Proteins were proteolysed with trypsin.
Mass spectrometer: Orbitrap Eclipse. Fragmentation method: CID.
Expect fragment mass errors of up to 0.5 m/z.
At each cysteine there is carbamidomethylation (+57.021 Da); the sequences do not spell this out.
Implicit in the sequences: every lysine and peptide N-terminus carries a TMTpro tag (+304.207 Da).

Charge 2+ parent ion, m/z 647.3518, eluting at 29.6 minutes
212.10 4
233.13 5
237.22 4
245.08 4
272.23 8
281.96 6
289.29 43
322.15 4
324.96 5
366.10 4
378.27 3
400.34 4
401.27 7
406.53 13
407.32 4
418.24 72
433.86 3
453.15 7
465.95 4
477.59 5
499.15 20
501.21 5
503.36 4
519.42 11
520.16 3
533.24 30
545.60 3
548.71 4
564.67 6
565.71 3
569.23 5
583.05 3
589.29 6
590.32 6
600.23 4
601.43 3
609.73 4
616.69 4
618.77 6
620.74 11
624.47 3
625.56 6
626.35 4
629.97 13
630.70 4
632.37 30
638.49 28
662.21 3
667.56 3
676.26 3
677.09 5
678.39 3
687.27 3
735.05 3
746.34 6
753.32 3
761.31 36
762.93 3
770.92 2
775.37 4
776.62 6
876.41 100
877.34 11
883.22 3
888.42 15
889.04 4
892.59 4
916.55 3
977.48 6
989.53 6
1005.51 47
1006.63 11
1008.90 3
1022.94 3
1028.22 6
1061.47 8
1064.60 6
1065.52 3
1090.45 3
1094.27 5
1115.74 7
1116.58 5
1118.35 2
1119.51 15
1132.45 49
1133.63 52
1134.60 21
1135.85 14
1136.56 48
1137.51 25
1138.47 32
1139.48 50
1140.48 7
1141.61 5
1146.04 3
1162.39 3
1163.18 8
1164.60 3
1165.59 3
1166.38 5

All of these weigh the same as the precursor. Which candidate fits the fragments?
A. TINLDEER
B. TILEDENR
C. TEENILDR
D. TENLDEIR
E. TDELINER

B. Matched ions (b and y): 7 for A, 13 for B, 4 for C, 6 for D and 6 for E.

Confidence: 0.99
Fragment annotation:
* 289.29 = y2
* 378.27 = a1
* 406.53 = b1
* 418.24 = y3
* 501.21 = b2-H2O
* 519.42 = b2
* 533.24 = y4
* 632.37 = b3
* 638.49 = precursor-H2O(2+)
* 662.21 = y5
* 761.31 = b4
* 775.37 = y6
* 876.41 = b5
* 877.34 = b5 isotope
* 888.42 = y7
* 1005.51 = b6
* 1006.63 = b6 isotope
* 1119.51 = b7